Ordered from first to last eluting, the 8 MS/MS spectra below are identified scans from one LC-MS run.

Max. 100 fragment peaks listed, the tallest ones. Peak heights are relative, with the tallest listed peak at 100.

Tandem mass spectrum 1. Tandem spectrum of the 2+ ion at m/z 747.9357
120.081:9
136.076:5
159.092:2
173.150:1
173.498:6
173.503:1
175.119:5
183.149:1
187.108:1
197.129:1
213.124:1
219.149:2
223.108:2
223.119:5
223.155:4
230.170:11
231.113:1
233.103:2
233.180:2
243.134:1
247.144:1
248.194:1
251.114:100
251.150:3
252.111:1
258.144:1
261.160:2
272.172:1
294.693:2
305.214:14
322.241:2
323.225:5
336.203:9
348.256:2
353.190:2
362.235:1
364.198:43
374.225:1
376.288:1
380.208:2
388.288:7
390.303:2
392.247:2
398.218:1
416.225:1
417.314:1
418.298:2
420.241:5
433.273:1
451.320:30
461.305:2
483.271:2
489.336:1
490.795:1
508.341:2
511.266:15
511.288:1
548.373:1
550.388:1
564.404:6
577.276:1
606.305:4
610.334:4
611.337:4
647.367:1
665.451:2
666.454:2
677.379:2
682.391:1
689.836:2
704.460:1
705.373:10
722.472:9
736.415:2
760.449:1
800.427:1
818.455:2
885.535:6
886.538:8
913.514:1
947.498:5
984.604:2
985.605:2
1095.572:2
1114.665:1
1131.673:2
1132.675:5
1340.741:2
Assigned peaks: [(451.320, "y1"), (564.404, "y2"), (665.451, "y3"), (722.472, "y4"), (885.535, "y5"), (984.604, "y6"), (1131.673, "y7"), (251.114, "b2"), (364.198, "b3"), (511.266, "b4"), (610.334, "b5"), (704.460, "y4-18"), (233.103, "b2-18"), (223.119, "a2"), (336.203, "a3"), (483.271, "a4"), (219.149, "internal-FV-28"), (223.155, "internal-HI-28"), (247.144, "internal-FV"), (251.150, "internal-HI"), (261.160, "internal-IF"), (398.218, "internal-HIF"), (120.081, "F immonium"), (136.076, "Y immonium"), (305.214, "cleaved tag"), (985.605, "y6 isotope")]
Match: [Acetyl]-AHIFVYGTLK[TMTpro]
Confidence: 99%
Not ruled out: none
PTMs: acetylation on the N-terminus and a TMTpro tag on K10 | Calculated monoisotopic mass: 1493.8567 Da | Residues the ladder does not order: A1-H2

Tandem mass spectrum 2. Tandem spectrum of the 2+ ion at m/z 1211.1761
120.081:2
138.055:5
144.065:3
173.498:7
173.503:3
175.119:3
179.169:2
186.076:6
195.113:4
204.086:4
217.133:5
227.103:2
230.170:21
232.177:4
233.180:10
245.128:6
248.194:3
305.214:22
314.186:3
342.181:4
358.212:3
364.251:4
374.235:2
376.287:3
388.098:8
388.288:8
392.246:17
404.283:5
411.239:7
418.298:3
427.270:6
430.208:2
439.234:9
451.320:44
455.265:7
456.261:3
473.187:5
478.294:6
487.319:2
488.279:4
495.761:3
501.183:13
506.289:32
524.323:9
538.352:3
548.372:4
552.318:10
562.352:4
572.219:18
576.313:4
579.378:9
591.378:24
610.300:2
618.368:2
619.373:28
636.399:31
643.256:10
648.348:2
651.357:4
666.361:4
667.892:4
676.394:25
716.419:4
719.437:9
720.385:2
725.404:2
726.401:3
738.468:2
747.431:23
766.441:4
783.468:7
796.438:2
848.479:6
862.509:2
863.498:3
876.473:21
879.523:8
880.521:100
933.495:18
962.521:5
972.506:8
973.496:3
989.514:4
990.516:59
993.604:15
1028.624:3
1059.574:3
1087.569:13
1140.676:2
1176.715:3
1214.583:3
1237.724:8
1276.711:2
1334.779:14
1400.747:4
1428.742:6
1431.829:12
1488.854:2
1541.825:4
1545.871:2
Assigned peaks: [(451.320, "y1"), (579.378, "y2"), (636.399, "y3"), (783.468, "y4"), (880.521, "y5"), (993.604, "y6"), (1140.676, "y7"), (1237.724, "y8"), (1334.779, "y9"), (667.892, "y9(2+)"), (1431.829, "y10"), (716.419, "y10(2+)"), (1488.854, "y11"), (1545.871, "y12"), (392.246, "b1"), (506.289, "b2"), (619.373, "b3"), (676.394, "b4"), (747.431, "b5"), (876.473, "b6"), (933.495, "b7"), (990.516, "b8"), (1087.569, "b9"), (1428.742, "b12"), (1541.825, "b13"), (562.352, "y2-17"), (766.441, "y4-17"), (863.498, "y5-17"), (488.279, "b2-18"), (972.506, "b8-18"), (973.496, "b8-17"), (364.251, "a1"), (478.294, "a2"), (591.378, "a3"), (719.437, "a5"), (848.479, "a6"), (962.521, "a8"), (1059.574, "a9"), (1400.747, "a12"), (195.113, "internal-PP"), (217.133, "internal-PF-28"), (245.128, "internal-PF"), (342.181, "internal-PPF"), (358.212, "internal-PFL"), (430.208, "internal-PFGQ"), (439.234, "internal-PPPF"), (455.265, "internal-PPFL"), (552.318, "internal-PPPFL"), (120.081, "F immonium"), (305.214, "cleaved tag")]
Match: [TMTpro]-SNIGAEGGPPPFLPFGQK[TMTpro]
Confidence: 99%
Not ruled out: none
PTMs: a TMTpro tag on the N-terminus and a TMTpro tag on K18 | Calculated monoisotopic mass: 2420.3349 Da | Protein's organism: Rattus norvegicus | Residues the ladder does not order: none

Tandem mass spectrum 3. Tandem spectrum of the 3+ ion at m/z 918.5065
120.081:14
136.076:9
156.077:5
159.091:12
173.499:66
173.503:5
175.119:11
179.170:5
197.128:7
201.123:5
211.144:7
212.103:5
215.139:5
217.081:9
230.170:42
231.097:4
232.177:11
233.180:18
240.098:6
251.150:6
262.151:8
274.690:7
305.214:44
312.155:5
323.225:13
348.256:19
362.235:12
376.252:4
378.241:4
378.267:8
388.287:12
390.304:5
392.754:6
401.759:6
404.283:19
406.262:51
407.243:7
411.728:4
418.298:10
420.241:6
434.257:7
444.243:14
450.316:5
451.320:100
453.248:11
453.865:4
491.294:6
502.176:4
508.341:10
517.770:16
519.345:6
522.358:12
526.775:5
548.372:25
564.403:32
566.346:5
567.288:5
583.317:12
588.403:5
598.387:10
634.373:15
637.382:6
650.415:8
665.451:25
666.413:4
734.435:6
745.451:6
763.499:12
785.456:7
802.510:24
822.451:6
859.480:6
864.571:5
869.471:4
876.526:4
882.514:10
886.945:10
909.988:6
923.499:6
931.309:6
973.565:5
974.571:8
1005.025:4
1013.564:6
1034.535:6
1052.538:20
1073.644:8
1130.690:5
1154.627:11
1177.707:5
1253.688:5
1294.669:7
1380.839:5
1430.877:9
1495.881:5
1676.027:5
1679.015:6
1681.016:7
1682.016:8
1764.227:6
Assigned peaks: [(451.320, "y1"), (564.403, "y2"), (665.451, "y3"), (802.510, "y4"), (401.759, "y4(2+)"), (1130.690, "y7"), (406.262, "b1"), (519.345, "b2"), (634.373, "b3"), (822.451, "b5"), (923.499, "b6"), (1052.538, "b7"), (1294.669, "b9"), (392.754, "y4-18(2+)"), (1034.535, "b7-18"), (378.267, "a1"), (305.214, "cleaved tag")]
Match: [TMTpro]-TLDSTTELESELSQLHTIK[TMTpro]
Confidence: 99%
Not ruled out: none
PTMs: a TMTpro tag on the N-terminus and a TMTpro tag on K19 | Calculated monoisotopic mass: 2752.4992 Da | Residues the ladder does not order: S4-T5, L8-E9, S10-L12, S13-L15

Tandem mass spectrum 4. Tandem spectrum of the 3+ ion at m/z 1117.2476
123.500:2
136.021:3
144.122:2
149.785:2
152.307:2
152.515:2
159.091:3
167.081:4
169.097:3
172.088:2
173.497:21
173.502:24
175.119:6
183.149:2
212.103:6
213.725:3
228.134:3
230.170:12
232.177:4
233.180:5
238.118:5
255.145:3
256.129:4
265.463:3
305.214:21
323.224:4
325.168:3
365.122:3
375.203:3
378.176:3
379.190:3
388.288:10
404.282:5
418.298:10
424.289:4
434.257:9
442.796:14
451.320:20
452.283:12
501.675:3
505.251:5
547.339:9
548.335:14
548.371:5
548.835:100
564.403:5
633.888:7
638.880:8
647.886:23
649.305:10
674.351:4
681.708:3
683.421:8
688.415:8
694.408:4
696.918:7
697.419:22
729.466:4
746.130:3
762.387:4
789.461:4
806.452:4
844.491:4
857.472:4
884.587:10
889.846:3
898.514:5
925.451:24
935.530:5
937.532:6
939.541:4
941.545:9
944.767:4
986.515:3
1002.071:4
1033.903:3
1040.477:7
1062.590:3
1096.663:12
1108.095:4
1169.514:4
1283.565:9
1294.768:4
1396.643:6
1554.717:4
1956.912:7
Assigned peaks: [(175.119, "y1"), (505.251, "y4"), (649.305, "y6"), (762.387, "y7"), (925.451, "y8"), (1040.477, "y9"), (1169.514, "y10"), (1283.565, "y11"), (1396.643, "y12"), (1554.717, "y14"), (1956.912, "y18"), (452.283, "b1"), (884.587, "b2"), (442.796, "b2(2+)"), (1096.663, "b4"), (548.835, "b4(2+)"), (1294.768, "b6"), (647.886, "b6(2+)"), (697.419, "b7(2+)"), (789.461, "b9(2+)"), (898.514, "b11(2+)"), (638.880, "b6-18(2+)"), (688.415, "b7-18(2+)"), (424.289, "a1"), (228.134, "internal-LN"), (238.118, "internal-PSA-18"), (256.129, "internal-PSA"), (159.091, "W immonium"), (305.214, "cleaved tag")]
Match: [TMTpro]-FK[TMTpro]PDPTVPSAFSALNEDYIGSGWSR
Confidence: 99%
Not ruled out: none
PTMs: a TMTpro tag on the N-terminus and a TMTpro tag on K2 | Calculated monoisotopic mass: 3348.7276 Da | Protein's organism: Rattus norvegicus | Residues the ladder does not order: P3-D4, P5-T6, P8-S9, A10-F11, S12-A13, G20-S21, G22-S24

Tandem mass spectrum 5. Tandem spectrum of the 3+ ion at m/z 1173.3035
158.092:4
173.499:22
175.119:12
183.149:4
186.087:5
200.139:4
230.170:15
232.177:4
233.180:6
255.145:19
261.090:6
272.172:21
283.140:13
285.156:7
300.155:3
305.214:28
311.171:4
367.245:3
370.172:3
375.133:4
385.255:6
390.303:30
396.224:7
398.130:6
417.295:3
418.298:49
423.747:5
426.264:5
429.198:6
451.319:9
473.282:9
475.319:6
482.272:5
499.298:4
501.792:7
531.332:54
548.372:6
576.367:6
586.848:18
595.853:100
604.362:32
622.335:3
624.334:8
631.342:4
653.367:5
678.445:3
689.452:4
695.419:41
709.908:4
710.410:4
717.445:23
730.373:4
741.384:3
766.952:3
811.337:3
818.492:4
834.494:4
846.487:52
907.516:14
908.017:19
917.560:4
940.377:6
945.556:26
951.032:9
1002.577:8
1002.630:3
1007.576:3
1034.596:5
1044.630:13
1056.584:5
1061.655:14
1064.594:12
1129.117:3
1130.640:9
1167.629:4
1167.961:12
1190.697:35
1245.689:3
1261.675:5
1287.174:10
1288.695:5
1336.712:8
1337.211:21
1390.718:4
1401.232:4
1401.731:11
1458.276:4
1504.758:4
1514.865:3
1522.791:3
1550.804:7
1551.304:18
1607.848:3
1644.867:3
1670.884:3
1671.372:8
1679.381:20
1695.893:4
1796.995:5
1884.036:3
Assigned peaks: [(175.119, "y1"), (272.172, "y2"), (385.255, "y3"), (499.298, "y4"), (695.419, "y6"), (426.264, "y7(2+)"), (1061.655, "y9"), (531.332, "y9(2+)"), (1190.697, "y10"), (595.853, "y10(2+)"), (653.367, "y11(2+)"), (709.908, "y12(2+)"), (907.516, "y16(2+)"), (951.032, "y17(2+)"), (1007.576, "y18(2+)"), (1064.594, "y19(2+)"), (1129.117, "y20(2+)"), (1287.174, "y23(2+)"), (1336.712, "y24(2+)"), (1401.232, "y25(2+)"), (1550.804, "y28(2+)"), (418.298, "b1"), (475.319, "b2"), (604.362, "b3"), (717.445, "b4"), (846.487, "b5"), (945.556, "b6"), (1002.577, "b7"), (1130.640, "b8"), (1261.675, "b9"), (1390.718, "b10"), (1504.758, "b11"), (158.092, "y1-17"), (255.145, "y2-17"), (367.245, "y3-18"), (482.272, "y4-17"), (834.494, "y7-17"), (1044.630, "y9-17"), (586.848, "y10-18(2+)"), (1288.695, "y11-17"), (1514.865, "y13-17"), (1796.995, "y16-17"), (1884.036, "y17-17"), (390.303, "a1"), (576.367, "a3"), (689.452, "a4"), (818.492, "a5"), (917.560, "a6"), (1167.629, "parent-17(3+)"), (186.087, "internal-GQ"), (261.090, "internal-ME"), (283.140, "internal-PGQ"), (285.156, "internal-VGQ"), (300.155, "internal-GEL"), (311.171, "internal-PVN"), (370.172, "internal-SPGQ"), (375.133, "internal-MEN"), (396.224, "internal-PGQI"), (429.198, "internal-GELE"), (624.334, "internal-PGQIID"), (305.214, "cleaved tag"), (710.410, "y12(2+) isotope"), (908.017, "y16(2+) isotope"), (1167.961, "parent-17(3+) isotope"), (1337.211, "y24(2+) isotope"), (1401.731, "y25(2+) isotope"), (1551.304, "y28(2+) isotope")]
Match: [TMTpro]-IGELEVGQMENISPGQIIDEPIRPVNIPR
Confidence: 99%
Not ruled out: none
PTMs: a TMTpro tag on the N-terminus | Calculated monoisotopic mass: 3516.8935 Da | Protein's organism: Rattus norvegicus | Residues the ladder does not order: P14-I17, P21-I22, P24-V25

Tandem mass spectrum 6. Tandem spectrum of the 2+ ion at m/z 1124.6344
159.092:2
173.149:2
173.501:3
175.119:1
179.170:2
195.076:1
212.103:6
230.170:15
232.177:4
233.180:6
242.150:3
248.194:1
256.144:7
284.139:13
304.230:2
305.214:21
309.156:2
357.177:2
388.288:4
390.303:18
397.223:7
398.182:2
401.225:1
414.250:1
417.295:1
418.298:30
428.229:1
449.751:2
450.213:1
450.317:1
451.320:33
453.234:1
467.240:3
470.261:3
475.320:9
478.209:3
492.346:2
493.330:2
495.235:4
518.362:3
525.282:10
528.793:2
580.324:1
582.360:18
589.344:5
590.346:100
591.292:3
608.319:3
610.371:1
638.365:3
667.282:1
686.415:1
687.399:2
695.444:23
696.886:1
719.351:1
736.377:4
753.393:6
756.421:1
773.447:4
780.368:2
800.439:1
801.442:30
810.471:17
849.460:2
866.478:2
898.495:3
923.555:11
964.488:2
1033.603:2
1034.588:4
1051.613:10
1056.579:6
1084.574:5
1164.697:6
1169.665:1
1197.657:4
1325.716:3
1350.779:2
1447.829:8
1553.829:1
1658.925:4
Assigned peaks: [(451.320, "y1"), (582.360, "y2"), (695.444, "y3"), (810.471, "y4"), (923.555, "y5"), (1051.613, "y6"), (1164.697, "y7"), (1350.779, "y8"), (1447.829, "y9"), (1658.925, "y11"), (418.298, "b1"), (475.320, "b2"), (590.346, "b3"), (687.399, "b4"), (801.442, "b5"), (898.495, "b6"), (1084.574, "b7"), (1197.657, "b8"), (1325.716, "b9"), (1553.829, "b11"), (1033.603, "y6-18"), (1034.588, "y6-17"), (390.303, "a1"), (773.447, "a5"), (1056.579, "a7"), (1169.665, "a8"), (212.103, "internal-PN"), (242.150, "internal-LQ"), (256.144, "internal-PW-28"), (284.139, "internal-PW"), (309.156, "internal-PNP"), (357.177, "internal-QID"), (397.223, "internal-PWL"), (398.182, "internal-NPW"), (428.229, "internal-WLQ"), (470.261, "internal-LQID"), (495.235, "internal-PNPW"), (525.282, "internal-PWLQ"), (608.319, "internal-PNPWL"), (638.365, "internal-PWLQI"), (736.377, "internal-PNPWLQ"), (753.393, "internal-PWLQID"), (159.092, "W immonium"), (305.214, "cleaved tag")]
Match: [TMTpro]-IGDPNPWLQIDLMK[TMTpro]
Confidence: 99%
Not ruled out: none
PTMs: a TMTpro tag on the N-terminus and a TMTpro tag on K14 | Calculated monoisotopic mass: 2247.2583 Da | Protein's organism: Rattus norvegicus | Residues the ladder does not order: none

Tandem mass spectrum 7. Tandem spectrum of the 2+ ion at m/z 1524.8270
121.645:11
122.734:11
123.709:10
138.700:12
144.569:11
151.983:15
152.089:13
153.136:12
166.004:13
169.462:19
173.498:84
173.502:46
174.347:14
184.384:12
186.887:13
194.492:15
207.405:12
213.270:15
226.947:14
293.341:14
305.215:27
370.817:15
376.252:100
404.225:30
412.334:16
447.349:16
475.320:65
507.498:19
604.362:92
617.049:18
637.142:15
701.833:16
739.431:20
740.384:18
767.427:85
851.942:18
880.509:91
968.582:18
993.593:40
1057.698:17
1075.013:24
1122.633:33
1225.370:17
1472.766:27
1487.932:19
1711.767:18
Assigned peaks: [(404.225, "y3"), (1472.766, "y12"), (376.252, "b1"), (475.320, "b2"), (604.362, "b3"), (767.427, "b4"), (880.509, "b5"), (993.593, "b6"), (1122.633, "b7"), (739.431, "a4"), (305.215, "cleaved tag")]
Match: [TMTpro]-AVEYLLELNNIIESQQQLLETQR
Confidence: 90%
Not ruled out: none
PTMs: a TMTpro tag on the N-terminus | Calculated monoisotopic mass: 3047.6464 Da | Protein's organism: Rattus norvegicus | Residues the ladder does not order: L8-I11, I12-E20, T21-R23

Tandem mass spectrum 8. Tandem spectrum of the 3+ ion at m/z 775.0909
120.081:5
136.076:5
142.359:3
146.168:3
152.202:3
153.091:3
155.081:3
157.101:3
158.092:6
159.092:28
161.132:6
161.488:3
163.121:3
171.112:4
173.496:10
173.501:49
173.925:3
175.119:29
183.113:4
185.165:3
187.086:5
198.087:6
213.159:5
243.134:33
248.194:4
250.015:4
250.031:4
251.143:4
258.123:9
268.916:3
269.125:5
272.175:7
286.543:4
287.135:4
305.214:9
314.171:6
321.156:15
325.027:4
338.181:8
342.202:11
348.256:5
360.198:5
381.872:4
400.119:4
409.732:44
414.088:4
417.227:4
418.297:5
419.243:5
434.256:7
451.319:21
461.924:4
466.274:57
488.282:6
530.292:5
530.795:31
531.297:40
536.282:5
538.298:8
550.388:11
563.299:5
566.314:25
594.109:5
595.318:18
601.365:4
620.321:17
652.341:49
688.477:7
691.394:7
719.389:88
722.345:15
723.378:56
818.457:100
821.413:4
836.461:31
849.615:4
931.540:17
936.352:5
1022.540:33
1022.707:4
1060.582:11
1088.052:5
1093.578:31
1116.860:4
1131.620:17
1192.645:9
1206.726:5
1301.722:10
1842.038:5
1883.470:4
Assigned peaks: [(175.119, "y1"), (338.181, "y2"), (538.298, "y4"), (595.318, "y5"), (652.341, "y6"), (723.378, "y7"), (836.461, "y8"), (1022.540, "y9"), (1093.578, "y10"), (1192.645, "y11"), (434.256, "b1"), (563.299, "b2"), (620.321, "b3"), (719.389, "b4"), (818.457, "b5"), (931.540, "b6"), (1060.582, "b7"), (1131.620, "b8"), (1301.722, "b10"), (158.092, "y1-17"), (321.156, "y2-17"), (409.732, "y8-18(2+)"), (691.394, "a4"), (171.112, "internal-AV"), (185.165, "internal-VL-28"), (213.159, "internal-VL"), (243.134, "internal-LE"), (258.123, "internal-AW"), (287.135, "internal-AGGT"), (314.171, "internal-LEA"), (342.202, "internal-VLE"), (136.076, "Y immonium"), (159.092, "W immonium"), (305.214, "cleaved tag")]
Match: [TMTpro]-EEGVVLEAVAWLAGGTVYR
Confidence: 99%
Not ruled out: none
PTMs: a TMTpro tag on the N-terminus | Calculated monoisotopic mass: 2322.2544 Da | Protein's organism: Rattus norvegicus | Residues the ladder does not order: T16-V17

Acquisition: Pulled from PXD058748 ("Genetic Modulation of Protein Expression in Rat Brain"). The sample was sourced from Rattus norvegicus. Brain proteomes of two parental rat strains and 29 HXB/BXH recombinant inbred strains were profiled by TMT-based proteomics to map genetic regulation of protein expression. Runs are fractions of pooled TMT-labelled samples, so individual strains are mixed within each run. The protein sample was treated with trypsin for digestion. Fragmentation: HCD; instrument: Orbitrap Fusion.